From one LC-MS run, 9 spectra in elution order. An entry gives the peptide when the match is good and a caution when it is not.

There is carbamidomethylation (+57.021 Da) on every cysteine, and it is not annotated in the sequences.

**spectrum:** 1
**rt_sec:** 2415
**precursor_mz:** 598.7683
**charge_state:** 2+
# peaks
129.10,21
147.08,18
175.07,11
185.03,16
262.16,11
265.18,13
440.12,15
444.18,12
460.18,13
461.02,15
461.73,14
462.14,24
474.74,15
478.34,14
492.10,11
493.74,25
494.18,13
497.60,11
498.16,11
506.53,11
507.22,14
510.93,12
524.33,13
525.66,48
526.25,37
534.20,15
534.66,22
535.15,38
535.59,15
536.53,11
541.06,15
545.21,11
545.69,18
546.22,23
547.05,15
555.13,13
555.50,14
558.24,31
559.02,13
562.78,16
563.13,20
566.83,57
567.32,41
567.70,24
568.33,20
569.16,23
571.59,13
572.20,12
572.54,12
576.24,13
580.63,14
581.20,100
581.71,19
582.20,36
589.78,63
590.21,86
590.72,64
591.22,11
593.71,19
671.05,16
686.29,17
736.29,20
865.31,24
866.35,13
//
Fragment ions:
590.72 → precursor-NH3²⁺
589.78 → precursor-H2O²⁺
865.31 → y7
129.10 → y1-H2O
736.29 → y6
147.08 → y1
185.03 → b2
866.35 → y7 13C
572.20 → b5-NH3
Putative IDs:
- LAM[Oxidation]EQEQM[Oxidation]GK (confidence 90%)
Formula: C47H81N13O19S2
Protein match: pre-mRNA 3' end processing protein WDR33 (Wdr33, Q8K4P0)
Location: 452-461
Observed mass: 1195.522 Da

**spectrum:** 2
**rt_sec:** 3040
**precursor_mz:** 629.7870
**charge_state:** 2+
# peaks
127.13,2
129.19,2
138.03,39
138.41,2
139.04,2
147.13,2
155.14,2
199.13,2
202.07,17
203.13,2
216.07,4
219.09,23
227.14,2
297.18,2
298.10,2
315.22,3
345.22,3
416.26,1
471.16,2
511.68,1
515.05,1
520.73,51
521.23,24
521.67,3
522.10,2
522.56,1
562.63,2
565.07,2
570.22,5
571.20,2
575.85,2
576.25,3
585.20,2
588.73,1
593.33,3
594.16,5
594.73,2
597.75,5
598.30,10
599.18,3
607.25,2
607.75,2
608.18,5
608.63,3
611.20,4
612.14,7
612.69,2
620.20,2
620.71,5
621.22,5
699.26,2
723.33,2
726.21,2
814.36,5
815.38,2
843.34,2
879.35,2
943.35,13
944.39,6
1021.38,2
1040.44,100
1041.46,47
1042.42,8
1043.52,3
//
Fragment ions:
1040.44 → y10
520.73 → y10²⁺
219.09 → b2
202.07 → b2-NH3
943.35 → y9
944.39 → b9
620.71 → precursor-H2O²⁺
814.36 → y8
570.22 → y6
315.22 → y3
699.26 → y7
571.20 → y6 13C
297.18 → y3-H2O
147.13 → y1
815.38 → y8 13C
Putative IDs:
- AM[Oxidation]PEDEPTGPAK (confidence 99%)
Formula: C52H83N13O21S
Protein match: Probable ATP-dependent RNA helicase DDX27 (Ddx27, Q921N6)
Location: 692-703
Observed mass: 1257.559 Da

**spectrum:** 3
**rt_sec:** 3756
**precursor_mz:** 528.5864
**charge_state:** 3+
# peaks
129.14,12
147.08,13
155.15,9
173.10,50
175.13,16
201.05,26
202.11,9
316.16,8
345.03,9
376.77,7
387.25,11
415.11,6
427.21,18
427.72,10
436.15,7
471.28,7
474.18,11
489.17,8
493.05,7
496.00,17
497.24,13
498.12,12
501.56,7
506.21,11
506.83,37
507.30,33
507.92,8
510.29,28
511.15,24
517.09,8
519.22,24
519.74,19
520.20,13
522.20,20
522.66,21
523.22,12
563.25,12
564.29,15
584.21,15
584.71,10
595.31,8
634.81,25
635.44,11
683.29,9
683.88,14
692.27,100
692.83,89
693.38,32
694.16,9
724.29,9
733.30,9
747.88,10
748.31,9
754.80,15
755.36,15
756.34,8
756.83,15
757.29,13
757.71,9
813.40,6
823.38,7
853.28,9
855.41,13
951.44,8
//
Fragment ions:
692.27 → y12²⁺
173.10 → a2
201.05 → b2
634.81 → y11²⁺
522.66 → precursor-H2O³⁺
584.21 → y10²⁺
756.83 → y13²⁺
147.08 → y1
129.14 → y1-H2O
724.29 → y6
316.16 → b3
595.31 → y5
951.44 → y8
823.38 → y7
Putative IDs:
- AEDTSEKVEFTAEK (confidence 99%)
Formula: C67H106N16O28
Protein match: Nuclear pore complex protein Nup50 (Nup50, Q9JIH2)
Location: 243-256
Observed mass: 1582.737 Da

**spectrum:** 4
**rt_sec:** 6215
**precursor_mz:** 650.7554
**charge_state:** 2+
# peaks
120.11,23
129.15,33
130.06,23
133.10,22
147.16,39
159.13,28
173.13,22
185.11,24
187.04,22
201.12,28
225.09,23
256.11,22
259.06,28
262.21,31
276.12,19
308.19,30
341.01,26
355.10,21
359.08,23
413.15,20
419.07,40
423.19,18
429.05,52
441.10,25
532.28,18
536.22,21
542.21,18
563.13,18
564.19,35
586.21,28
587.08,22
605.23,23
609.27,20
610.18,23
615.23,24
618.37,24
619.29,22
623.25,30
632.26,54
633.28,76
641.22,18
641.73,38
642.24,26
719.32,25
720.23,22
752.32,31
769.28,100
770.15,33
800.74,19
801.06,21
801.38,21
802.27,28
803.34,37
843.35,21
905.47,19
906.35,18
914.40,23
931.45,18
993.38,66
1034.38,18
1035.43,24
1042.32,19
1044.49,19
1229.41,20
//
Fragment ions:
769.28 → y6
419.07 → b3
147.16 → y1
641.73 → precursor-H2O²⁺
129.15 → y1-H2O
770.15 → y6 13C
259.06 → b2
120.11 → imm F
609.27 → y5
1042.32 → y8
276.12 → y2
532.28 → b4
423.19 → y3
Putative IDs:
- [Gln->pyro-Glu]-QM[Oxidation]CICADFEK (confidence 99%)
Formula: C53H81N13O19S3
Protein match: Aspartate--tRNA ligase, cytoplasmic (Dars1, Q922B2)
Location: 255-264
Observed mass: 1299.496 Da

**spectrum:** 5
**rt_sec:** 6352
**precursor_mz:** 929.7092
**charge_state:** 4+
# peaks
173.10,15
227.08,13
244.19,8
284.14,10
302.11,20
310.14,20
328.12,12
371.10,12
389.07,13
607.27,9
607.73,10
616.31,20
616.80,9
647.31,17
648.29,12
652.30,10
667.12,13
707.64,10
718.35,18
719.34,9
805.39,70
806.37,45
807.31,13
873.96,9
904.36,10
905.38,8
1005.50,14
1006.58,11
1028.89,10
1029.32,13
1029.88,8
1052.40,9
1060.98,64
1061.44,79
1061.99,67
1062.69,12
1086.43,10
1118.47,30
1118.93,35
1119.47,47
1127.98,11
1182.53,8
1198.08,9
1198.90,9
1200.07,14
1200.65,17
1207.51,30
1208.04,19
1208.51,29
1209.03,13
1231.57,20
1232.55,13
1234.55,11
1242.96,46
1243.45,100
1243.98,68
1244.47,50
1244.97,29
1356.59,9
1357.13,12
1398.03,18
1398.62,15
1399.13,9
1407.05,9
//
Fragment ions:
1243.45 → b22²⁺
805.39 → y8
1061.99 → b19-H2O²⁺
806.37 → y8 13C
616.31 → y12²⁺
1231.57 → y12
1208.04 → b21²⁺
718.35 → y7
647.31 → y6
1005.50 → y10
227.08 → b2-H2O
1232.55 → y12 13C
1127.98 → b20²⁺
1006.58 → y10 13C
652.30 → b11²⁺ or y13²⁺
904.36 → y9
719.34 → y7 13C
1356.59 → b24²⁺
1407.05 → b25²⁺
Putative IDs:
- MLM[Oxidation]DRPTQSNIGIQTVDHSLCAPETVSAATQTVK (confidence 55%)
- M[Oxidation]LMDRPTQSNIGIQTVDHSLCAPETVSAATQTVK (confidence 35%)
The peaks do not settle the modification site.
Observed mass: 3714.808 Da

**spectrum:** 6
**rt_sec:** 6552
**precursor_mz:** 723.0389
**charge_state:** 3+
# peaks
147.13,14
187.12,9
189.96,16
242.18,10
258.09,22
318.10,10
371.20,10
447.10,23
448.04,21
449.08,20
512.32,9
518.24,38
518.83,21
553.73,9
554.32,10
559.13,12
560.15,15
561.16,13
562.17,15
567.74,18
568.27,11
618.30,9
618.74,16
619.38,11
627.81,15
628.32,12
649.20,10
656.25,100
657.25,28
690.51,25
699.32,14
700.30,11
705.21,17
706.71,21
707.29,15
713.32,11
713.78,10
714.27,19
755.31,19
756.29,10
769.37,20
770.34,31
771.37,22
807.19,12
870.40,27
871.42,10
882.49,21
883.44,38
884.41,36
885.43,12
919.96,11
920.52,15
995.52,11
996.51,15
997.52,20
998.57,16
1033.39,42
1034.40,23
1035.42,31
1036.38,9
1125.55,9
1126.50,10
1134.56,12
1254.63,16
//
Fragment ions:
656.25 → y6
1033.39 → y9
518.24 → b10²⁺
1035.42 → b10
657.25 → y6 13C
870.40 → y8
1034.40 → y9 13C
258.09 → y2-H2O
706.71 → b13²⁺
755.31 → y7
567.74 → b11²⁺
920.52 → b9
147.13 → y1
1134.56 → b11
559.13 → y5
807.19 → b8
871.42 → y8 13C
649.20 → b12²⁺
1036.38 → b10 13C
Putative IDs:
- GPNGRDPLLDVYDVPPSVEK (confidence 90%)
Formula: C96H151N25O32
Protein match: Breast cancer anti-estrogen resistance protein 1 (Bcar1, Q61140)
Location: 280-299
Observed mass: 2166.095 Da

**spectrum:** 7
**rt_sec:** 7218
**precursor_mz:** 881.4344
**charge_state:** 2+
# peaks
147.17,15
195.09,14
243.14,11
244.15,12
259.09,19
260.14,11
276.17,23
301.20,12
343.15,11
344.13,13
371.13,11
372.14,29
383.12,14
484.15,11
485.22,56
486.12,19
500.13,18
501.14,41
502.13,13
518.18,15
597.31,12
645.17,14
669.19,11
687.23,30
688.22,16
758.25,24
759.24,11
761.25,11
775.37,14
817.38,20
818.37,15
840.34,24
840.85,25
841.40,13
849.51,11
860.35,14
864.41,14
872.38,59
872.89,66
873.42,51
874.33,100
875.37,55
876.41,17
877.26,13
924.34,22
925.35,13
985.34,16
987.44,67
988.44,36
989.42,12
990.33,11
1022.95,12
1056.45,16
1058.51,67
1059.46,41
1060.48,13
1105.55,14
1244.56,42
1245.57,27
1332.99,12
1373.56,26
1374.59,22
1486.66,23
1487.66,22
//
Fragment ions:
874.33 → y9
1058.51 → y11
987.44 → y10
872.38 → precursor-H2O²⁺
485.22 → y5
875.37 → y9 13C
1244.56 → y12
501.14 → b4-NH3
1059.46 → y11 13C
988.44 → y10 13C
687.23 → b5-NH3
372.14 → b3-NH3
1245.57 → y12 13C
1373.56 → y13
758.25 → b6-NH3
276.17 → b2
1486.66 → y14
1487.66 → y14 13C
1374.59 → b12
817.38 → y8
486.12 → y5 13C
259.09 → b2-NH3
500.13 → b4-H2O
985.34 → b9-NH3
688.22 → b5-NH3 13C
147.17 → y1
518.18 → b4
775.37 → b6
860.35 → a7
502.13 → b4-NH3 13C
301.20 → y3
244.15 → y2
759.24 → b6-NH3 13C
371.13 → b3-H2O or y4-NH3
Putative IDs:
- QM[Oxidation]IEWALGGFQPSGPK (confidence 99%)
Formula: C80H120N20O23S
Protein match: DNA (cytosine-5)-methyltransferase 3A (Dnmt3a, O88508)
Location: 401-416
Observed mass: 1760.854 Da

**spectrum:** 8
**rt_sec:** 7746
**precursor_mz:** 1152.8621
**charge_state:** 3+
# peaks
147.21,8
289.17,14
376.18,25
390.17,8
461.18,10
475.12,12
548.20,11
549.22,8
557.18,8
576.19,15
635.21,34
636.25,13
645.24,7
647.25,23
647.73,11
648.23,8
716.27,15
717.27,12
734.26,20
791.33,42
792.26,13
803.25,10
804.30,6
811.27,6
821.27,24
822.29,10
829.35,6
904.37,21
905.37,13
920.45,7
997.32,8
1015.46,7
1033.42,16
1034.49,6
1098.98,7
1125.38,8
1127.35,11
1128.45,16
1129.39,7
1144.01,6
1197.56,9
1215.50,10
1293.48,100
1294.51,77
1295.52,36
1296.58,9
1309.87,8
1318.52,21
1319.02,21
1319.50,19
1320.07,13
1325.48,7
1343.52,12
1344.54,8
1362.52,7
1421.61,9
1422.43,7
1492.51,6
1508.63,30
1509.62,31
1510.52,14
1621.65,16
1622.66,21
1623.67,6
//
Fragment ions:
1293.48 → y13
1294.51 → y13 13C
791.33 → y9
635.21 → y7
1509.62 → y15 13C
1508.63 → y15
376.18 → b3
821.27 → b8
647.25 → y13²⁺
904.37 → y10
1319.02 → y28²⁺
734.26 → y8 or b7
1033.42 → y11
1621.65 → y16
576.19 → b5
716.27 → b7-H2O or y8-H2O
289.17 → y3
905.37 → y10 13C
636.25 → y7 13C
792.26 → y9 13C
475.12 → b4
548.20 → y6
803.25 → b8-H2O
822.29 → b8 13C
461.18 → y5
1421.61 → y14
645.24 → b6-H2O
1015.46 → y11-H2O
1422.43 → y14 13C
811.27 → y16²⁺
1034.49 → y11 13C
804.30 → b8-H2O 13C
Putative IDs:
- DLM[Oxidation]VTSASPGDSEAGGGTSVISQPYELGVSSGDGGR (confidence 90%)
Formula: C141H226N40O59S
Protein match: Piwi-like protein 4 (Piwil4, Q8CGT6)
Location: 27-62
Observed mass: 3455.564 Da

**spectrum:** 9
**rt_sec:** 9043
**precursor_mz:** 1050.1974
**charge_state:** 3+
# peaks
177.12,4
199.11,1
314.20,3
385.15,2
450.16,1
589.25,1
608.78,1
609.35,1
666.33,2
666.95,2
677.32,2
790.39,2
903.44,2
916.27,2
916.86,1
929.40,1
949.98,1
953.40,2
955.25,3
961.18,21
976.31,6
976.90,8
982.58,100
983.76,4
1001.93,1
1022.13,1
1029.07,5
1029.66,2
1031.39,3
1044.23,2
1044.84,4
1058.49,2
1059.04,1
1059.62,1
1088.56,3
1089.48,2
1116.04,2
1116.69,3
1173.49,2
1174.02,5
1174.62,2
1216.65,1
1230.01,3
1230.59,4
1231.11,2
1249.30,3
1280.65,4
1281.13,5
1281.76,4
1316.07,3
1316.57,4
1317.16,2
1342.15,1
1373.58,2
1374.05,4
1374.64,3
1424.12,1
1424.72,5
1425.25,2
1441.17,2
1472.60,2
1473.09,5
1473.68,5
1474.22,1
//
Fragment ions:
982.58 → y25³⁺
1280.65 → y21²⁺
177.12 → a2
1088.56 → y9
1230.01 → y20²⁺
1316.07 → y22²⁺
790.39 → y6
1472.60 → y25²⁺
916.27 → y23³⁺
1173.49 → y19²⁺
1373.58 → y23²⁺
1089.48 → y9 13C
Putative IDs:
- GFPTDATLDDIKEWLDDKGQILNIQM[Oxidation]R (confidence 90%)
Formula: C138H218N36O46S
Protein match: Lupus La protein homolog (Ssb, P32067)
Location: 117-143
Observed mass: 3147.570 Da

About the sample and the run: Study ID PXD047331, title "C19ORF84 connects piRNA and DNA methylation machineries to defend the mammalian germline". The sample analysed here came from Mus musculus. Digestion was done with trypsin. Tandem mass spectra were obtained on Orbitrap Fusion Lumos by means of HCD fragmentation. Expect fragment mass errors of up to 0.5 m/z.